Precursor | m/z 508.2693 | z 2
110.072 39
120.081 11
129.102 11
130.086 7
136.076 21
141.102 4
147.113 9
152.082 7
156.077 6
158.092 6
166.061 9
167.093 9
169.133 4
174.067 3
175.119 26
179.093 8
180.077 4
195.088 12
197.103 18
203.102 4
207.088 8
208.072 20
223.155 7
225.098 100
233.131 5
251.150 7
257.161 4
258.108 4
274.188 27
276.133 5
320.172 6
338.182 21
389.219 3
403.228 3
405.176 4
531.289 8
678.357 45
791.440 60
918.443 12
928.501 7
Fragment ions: {"175.119": "y1 +R", "274.188": "y2 +V", "403.228": "y3 +E", "531.289": "y4 +Q", "678.357": "y5 +F", "791.440": "y6 +L", "928.501": "y7 +H", "225.098": "b2 +SH", "338.182": "b3 +L", "158.092": "y1-NH3", "257.161": "y2-NH3", "207.088": "b2-H2O", "320.172": "b3-H2O", "197.103": "a2", "223.155": "HL-CO internal", "251.150": "HL internal", "258.108": "QE internal", "276.133": "FQ internal", "389.219": "LFQ internal", "405.176": "FQE internal", "110.072": "imm(H)", "120.081": "imm(F)"}
Sequences that fit:
1. SHLFQEVR: firm, 99%
Calculated monoisotopic mass: 1014.5247 Da
Precursor mass error: -0.6 ppm
Share of listed intensity explained: 73%
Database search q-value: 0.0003
Stretches of unproven order: none

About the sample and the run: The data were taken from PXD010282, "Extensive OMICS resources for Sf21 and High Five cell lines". Species listed for the study: Spodoptera frugiperda and Trichoplusia ni. Conditions of this sample: strain: Sf21; material: cells; extract: tryptic peptides, high pH reversed-phase prefractionated; method: MaxQuant Andromeda peak list, HCD FTMS. Peptides were generated by digestion with trypsin. Charge deconvolution was applied to those fragments whose charge was readable.